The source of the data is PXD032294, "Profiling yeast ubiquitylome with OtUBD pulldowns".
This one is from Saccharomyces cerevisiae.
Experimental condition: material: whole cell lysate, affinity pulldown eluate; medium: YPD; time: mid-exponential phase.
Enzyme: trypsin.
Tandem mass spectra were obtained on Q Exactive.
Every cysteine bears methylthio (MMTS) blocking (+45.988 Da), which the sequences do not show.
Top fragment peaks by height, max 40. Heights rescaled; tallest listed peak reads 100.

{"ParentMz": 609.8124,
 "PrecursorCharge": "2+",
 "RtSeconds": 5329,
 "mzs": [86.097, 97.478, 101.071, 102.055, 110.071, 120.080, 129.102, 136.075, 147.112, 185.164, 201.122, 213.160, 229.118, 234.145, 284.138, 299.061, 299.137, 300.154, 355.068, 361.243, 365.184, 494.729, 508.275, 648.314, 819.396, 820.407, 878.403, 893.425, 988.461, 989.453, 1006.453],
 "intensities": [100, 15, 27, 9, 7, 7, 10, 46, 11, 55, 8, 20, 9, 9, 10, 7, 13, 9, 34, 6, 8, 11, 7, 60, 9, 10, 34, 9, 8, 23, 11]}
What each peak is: 86.097 is imm. L/I, 648.314 is y5, 185.164 is a2, 878.403 is y7, 101.071 is imm. Q, 213.160 is b2, 1006.453 is y8, 494.729 is y8-H2O++, 147.112 is y1, 129.102 is y1-H2O, 284.138 is PW internal, 102.055 is imm. E, 234.145 is y2, 365.184 is y3
Leading candidate: VLQTEPWMSK (0.99)
Mods: none; Chemical formula: C55H87N13O16S; Calculated monoisotopic mass: 1217.6114 Da; Precursor error: -1.0 ppm; Cleavages seen: 6 of 9; Protein: Biotin--protein ligase (BPL1, P48445)